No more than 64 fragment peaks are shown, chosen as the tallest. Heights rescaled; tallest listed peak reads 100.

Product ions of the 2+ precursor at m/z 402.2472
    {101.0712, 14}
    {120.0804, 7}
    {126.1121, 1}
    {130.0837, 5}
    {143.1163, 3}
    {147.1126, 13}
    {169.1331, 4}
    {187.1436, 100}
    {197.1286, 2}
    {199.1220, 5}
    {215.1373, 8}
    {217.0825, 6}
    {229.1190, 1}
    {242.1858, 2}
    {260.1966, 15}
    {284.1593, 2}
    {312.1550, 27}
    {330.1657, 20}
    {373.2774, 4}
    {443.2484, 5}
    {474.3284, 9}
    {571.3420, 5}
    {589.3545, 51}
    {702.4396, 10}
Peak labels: 130.0837 = y(1)-NH3, 147.1126 = y(1), 187.1436 = a(2), 197.1286 = b(2)-H2O, 215.1373 = b(2), 217.0825 = int(DT), 229.1190 = int(ID), 242.1858 = y(2)-H2O, 260.1966 = y(2), 312.1550 = b(3)-H2O, 330.1657 = b(3), 373.2774 = y(3), 443.2484 = int(IDTL), 474.3284 = y(4), 571.3420 = y(5)-H2O, 589.3545 = y(5), 702.4396 = y(6)
Candidates:
1. TIDTLIK (firm)
PTMs: none | Protein match: Vitellogenin (E1AW13) | Protein positions: 1428-1434 | Precursor neutral mass: 802.480 Da | Order taken from the database: none

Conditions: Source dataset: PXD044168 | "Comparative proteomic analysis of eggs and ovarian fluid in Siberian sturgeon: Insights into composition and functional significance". The analysed material came from Acipenser baerii. Cleavage enzyme: trypsin. Which instrument? Orbitrap Exploris 480.